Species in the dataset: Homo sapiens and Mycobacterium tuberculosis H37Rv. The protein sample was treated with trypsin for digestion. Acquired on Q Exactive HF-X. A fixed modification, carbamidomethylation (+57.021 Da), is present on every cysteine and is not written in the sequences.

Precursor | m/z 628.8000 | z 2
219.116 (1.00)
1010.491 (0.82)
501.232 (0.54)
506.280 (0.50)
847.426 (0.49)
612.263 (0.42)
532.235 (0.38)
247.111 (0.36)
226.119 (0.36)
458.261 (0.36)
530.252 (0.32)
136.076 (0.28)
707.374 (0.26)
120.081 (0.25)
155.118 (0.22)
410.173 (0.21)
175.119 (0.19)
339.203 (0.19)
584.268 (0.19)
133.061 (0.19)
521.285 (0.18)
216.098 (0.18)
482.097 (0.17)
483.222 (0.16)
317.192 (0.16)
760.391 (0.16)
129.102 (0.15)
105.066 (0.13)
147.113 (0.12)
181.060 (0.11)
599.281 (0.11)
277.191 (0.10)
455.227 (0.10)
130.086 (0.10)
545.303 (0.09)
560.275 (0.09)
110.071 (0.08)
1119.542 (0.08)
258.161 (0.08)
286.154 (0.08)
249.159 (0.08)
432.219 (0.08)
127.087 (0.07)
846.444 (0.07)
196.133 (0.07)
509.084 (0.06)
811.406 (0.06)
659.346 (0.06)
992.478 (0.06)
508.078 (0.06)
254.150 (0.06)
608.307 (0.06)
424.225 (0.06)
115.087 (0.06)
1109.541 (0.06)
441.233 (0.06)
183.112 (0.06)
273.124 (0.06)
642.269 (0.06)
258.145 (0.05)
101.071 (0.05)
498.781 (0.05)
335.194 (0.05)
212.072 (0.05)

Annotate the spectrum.
175.119 y1 +R; 317.192 y3 +AA; 432.219 y4 +D; 545.303 y5 +L; 659.346 y6 +N; 760.391 y7 +T; 847.426 y8 +S; 1010.491 y9 +Y; 247.111 b2 +M(ox)V; 410.173 b3 +Y; 992.478 y9-H2O; 183.112 b2-CH4SO; 219.116 a2; 136.076 immonium Y

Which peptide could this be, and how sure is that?
1. M(ox)VYSTNLDAAR - 99%

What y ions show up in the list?
y1, y3, y4, y5, y6, y7, y8 and y9.

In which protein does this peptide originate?
Secreted protein (CAB90_00435, A0A2I7W3F6, Mycobacterium tuberculosis), residues 131 to 141 (other genes whose proteins hold it: 1).

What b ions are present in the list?
b2 and b3.

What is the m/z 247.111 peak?
m/z 247.111 is identified as b2, representing the first 2 residues (MV), charge 1+.